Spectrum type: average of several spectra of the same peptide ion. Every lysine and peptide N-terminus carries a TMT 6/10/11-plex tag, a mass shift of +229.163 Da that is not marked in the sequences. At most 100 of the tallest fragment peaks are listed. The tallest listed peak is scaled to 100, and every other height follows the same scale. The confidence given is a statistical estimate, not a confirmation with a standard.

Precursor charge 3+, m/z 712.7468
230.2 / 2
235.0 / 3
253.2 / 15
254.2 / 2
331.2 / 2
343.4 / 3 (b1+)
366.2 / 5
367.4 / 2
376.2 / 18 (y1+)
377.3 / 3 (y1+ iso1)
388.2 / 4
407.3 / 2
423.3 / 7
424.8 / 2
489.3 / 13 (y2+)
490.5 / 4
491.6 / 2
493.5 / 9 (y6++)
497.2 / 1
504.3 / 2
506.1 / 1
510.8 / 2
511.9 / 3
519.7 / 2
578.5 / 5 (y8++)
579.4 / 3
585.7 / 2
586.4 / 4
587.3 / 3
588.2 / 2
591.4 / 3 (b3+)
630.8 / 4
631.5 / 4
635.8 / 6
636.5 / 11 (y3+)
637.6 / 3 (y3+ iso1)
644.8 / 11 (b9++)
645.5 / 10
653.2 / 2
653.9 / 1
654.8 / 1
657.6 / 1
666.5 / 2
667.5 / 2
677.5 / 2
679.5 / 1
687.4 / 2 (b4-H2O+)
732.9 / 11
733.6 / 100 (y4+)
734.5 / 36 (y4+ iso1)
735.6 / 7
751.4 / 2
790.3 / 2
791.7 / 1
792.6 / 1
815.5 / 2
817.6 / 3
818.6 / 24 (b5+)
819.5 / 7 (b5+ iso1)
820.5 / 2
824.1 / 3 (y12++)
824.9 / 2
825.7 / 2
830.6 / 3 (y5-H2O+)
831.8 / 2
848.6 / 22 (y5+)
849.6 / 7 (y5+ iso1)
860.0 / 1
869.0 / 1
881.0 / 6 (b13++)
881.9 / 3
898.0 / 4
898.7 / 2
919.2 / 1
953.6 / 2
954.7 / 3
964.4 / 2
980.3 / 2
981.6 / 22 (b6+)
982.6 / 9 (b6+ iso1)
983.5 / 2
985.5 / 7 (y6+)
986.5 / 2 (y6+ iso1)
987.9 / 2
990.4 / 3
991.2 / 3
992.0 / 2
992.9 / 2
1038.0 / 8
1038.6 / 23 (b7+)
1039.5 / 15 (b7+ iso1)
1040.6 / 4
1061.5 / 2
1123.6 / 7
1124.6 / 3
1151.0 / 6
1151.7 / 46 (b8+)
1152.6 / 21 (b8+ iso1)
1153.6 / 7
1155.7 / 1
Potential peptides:
1. IFTNLYGLHDPFLK (prob. 0.99)
Calculated monoisotopic mass: 2135.2185 Da
Backbone bonds with an ion: 12 of 13

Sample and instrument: Sample origin: Zea mays. Fragmentation by CID. Fragments were measured at unit resolution, so match them within 0.5 m/z.